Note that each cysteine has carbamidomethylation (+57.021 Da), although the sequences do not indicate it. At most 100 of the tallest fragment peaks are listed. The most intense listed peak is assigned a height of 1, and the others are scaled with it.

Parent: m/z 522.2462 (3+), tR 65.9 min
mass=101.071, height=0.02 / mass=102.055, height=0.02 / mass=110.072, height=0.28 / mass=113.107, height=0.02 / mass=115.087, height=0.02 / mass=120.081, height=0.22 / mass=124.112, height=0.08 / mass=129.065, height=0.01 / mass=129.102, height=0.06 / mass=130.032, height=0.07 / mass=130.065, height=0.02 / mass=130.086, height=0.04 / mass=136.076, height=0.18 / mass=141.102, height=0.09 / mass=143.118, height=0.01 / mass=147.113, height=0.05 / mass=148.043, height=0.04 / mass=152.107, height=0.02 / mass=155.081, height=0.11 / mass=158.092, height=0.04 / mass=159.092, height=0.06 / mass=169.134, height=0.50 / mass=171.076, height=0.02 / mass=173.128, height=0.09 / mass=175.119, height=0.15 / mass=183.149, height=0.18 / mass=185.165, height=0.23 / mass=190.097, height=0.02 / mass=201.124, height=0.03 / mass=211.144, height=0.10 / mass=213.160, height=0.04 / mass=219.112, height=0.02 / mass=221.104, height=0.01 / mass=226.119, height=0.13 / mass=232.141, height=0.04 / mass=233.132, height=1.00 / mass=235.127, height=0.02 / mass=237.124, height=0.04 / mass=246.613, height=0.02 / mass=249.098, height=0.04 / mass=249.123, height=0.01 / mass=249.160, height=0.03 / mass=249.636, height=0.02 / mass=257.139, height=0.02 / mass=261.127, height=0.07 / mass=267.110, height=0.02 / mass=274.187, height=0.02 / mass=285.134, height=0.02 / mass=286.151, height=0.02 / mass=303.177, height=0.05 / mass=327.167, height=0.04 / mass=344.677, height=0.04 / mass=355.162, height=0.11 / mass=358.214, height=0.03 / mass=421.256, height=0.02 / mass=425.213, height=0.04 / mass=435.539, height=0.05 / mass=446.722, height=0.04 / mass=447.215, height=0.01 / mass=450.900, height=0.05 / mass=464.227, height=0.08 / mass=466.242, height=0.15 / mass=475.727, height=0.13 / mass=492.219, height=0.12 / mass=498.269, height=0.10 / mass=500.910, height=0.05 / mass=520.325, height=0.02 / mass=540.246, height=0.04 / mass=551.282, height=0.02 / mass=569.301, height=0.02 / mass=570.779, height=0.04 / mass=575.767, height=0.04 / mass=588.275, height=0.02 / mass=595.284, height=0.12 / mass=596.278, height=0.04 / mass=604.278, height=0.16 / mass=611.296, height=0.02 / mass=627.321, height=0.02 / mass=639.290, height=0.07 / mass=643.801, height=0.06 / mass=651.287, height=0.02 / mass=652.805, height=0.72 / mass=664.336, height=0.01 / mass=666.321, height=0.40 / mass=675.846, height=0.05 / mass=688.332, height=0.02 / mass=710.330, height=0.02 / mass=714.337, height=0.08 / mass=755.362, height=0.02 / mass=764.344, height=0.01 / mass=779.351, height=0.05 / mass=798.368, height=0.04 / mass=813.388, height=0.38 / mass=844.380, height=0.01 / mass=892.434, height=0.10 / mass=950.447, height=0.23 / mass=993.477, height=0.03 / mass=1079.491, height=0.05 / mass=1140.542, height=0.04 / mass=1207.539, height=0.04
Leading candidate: M[Oxidation]LPGAEHFAEYAGR
Probability: 99%
Calculated mass: 1563.7140 Da
Precursor error: +1.8 ppm
Protein match: 3-mercaptopyruvate sulfurtransferase (MPST, P25325)
Measured neutral mass: 1563.717 Da
Order not shown by the fragments: M1-L2
Interpreted peaks: y1 175.119; y2 232.141; y3 303.177; y4 466.242; y5 595.284; y6 666.321; y7 813.388; y8 950.447; y8²⁺ 475.727; y9 1079.491; y9²⁺ 540.246; y10²⁺ 575.767; y11 1207.539; y11²⁺ 604.278; y12²⁺ 652.805; y12³⁺ 435.539; b2 261.127; y1-NH3 158.092; y3-NH3 286.151; y12-H2O²⁺ 643.801; b6-CH4SO 551.282; a2 233.132; prec-CH4SO³⁺ 500.910; GA-CO internal 101.071; GA internal 129.065; PG internal 155.081; LP-CO internal 183.149; LP internal 211.144; FA internal 219.112; PGA internal 226.119; EH-H2O internal 249.098; HF-CO internal 257.139; EH internal 267.110; HF internal 285.134; PGAE internal 355.162; PGAEH internal 492.219; PGAEHF internal 639.290; imm. E 102.055; imm. H 110.072; imm. F 120.081; imm. Y 136.076

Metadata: Species: Homo sapiens. Recorded for this sample: method: Q Exactive, LC-MS/MS. Peptides were fragmented with HCD.